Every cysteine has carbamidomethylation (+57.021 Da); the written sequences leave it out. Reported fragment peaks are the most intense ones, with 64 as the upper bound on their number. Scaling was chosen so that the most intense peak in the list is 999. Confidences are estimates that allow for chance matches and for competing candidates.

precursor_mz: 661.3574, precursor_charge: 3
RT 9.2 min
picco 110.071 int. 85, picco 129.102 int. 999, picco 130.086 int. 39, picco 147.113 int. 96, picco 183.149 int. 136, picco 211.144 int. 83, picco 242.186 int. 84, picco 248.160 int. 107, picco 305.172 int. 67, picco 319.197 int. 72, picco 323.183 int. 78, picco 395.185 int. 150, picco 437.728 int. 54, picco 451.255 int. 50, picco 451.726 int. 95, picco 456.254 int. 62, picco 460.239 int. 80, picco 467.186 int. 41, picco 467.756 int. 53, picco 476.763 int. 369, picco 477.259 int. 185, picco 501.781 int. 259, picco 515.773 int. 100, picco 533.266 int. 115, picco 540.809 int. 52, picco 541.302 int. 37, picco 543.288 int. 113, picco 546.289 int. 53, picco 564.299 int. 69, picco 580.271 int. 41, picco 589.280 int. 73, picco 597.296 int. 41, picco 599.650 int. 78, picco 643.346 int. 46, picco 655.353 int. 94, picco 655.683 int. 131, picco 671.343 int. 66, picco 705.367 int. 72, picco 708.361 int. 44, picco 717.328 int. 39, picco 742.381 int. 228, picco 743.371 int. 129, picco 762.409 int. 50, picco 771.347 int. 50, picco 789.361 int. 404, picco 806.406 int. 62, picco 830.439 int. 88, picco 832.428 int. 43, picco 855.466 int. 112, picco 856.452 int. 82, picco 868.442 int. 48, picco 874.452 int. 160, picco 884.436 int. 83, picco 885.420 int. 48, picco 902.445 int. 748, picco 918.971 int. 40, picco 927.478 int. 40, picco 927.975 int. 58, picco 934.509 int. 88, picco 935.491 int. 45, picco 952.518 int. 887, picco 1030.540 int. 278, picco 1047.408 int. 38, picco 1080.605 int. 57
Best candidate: KGHHEAEIKPLAQSHATK (fair); else KGHHEAELKPLAQSHATK (speculative)
Precursor neutral mass: 1981.050 Da
Assigned peaks under the best match: 110.071 = imm. H; 129.102 = y1-H2O; 130.086 = y1-NH3; 147.113 = y1; 183.149 = PL-CO internal; 211.144 = PL internal; 242.186 = IK internal; 248.160 = y2; 305.172 = b3-H2O; 319.197 = y3; 323.183 = b3; 395.185 = b7 2+; 451.726 = b8 2+; 456.254 = y4; 460.239 = b4; 467.186 = HEAE internal; 467.756 = y9-H2O 2+; 476.763 = y9 2+; 515.773 = b9 2+; 540.809 = y10 2+; 543.288 = y5; 564.299 = b10 2+; 589.280 = b5; 599.650 = y16 3+; 655.353 = p-H2O 3+; 655.683 = p-NH3 3+; 671.343 = y6; 742.381 = y7; 771.347 = b7-H2O; 789.361 = b7; 830.439 = y15 2+; 832.428 = b15 2+; 855.466 = y8; 874.452 = a8; 884.436 = b8-H2O; 885.420 = b8-NH3; 902.445 = b8; 918.971 = y17-NH3 2+; 927.478 = y17 2+; 927.975 = y17 2+ M+1; 934.509 = y9-H2O; 935.491 = y9-NH3; 952.518 = y9; 1030.540 = b9; 1080.605 = y10

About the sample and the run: The sample originates from Homo sapiens. Sample details: material: right atrium biopsy; clinical group: mitral valve regurgitation; fraction: 4. Peptides were generated by digestion with trypsin. Fragment spectra were generated by HCD and measured on Q Exactive.